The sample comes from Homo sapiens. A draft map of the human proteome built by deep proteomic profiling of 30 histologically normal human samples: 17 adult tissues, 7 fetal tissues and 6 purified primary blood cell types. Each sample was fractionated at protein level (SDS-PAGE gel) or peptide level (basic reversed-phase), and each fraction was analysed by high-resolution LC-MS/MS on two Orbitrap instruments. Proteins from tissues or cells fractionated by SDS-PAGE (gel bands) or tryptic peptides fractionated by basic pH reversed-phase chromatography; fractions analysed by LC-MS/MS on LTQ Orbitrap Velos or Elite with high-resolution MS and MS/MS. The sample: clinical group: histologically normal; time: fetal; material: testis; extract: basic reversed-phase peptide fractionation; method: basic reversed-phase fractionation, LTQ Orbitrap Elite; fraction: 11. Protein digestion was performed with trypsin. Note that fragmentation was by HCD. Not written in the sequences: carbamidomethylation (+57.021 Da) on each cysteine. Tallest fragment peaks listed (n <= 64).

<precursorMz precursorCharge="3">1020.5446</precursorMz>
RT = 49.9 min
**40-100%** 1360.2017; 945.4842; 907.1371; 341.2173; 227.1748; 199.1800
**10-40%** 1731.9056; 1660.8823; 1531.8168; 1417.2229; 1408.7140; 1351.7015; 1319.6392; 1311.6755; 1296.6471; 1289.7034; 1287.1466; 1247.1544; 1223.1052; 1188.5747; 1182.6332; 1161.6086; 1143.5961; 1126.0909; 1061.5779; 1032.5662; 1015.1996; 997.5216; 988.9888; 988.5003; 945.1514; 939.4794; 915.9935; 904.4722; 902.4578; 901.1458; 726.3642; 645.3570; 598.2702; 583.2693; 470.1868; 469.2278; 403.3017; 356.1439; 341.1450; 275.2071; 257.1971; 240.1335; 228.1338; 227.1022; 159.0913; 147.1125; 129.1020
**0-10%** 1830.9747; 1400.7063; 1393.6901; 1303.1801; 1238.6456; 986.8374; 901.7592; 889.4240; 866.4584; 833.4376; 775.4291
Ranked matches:
1. ILNPEEIEKYVAEIEKEKEENEKKK, 99%
Calculated mass: 3058.6074 Da
Precursor error: +1.5 ppm
Explained intensity: 80%
Neutral mass: 3058.612 Da
Annotation:
y_22(2+) 1360.20
b_2 227.17
a_2 199.18
y_23(3+) isotope 945.48
y_22(3+) 907.14
b_3 341.22
internal-PEE 356.14
y_23(2+) 1417.22
y_2 275.21
y_1-H2O 129.10
y_20(2+) 1247.15
y_23(3+) 945.15
internal-LN 228.13
y_19(2+) 1182.63
internal-NPEE 470.19
y_8 1032.57
y_9 1161.61
internal-PE 227.10
internal-PEEIE 598.27
y_18(2+) 1126.09
y_7 904.47
y_3 403.30
internal-PEEI 469.23
y_23-NH3(2+) 1408.71
y_14 1731.91
y_21(2+) 1311.68
y_10 1289.70
y_16(2+) 997.52
y_17(2+) 1061.58
y_12 1531.82
internal-PEEIEK 726.36
internal-NPE 341.15
y_9-H2O 1143.60
y_1 147.11
y_15(2+) 915.99
y_10(2+) 645.36
y_13 1660.88
y_2-H2O 257.20
y_15 1830.97
y_14(2+) 866.46
y_20-NH3(2+) 1238.65
y_6 775.43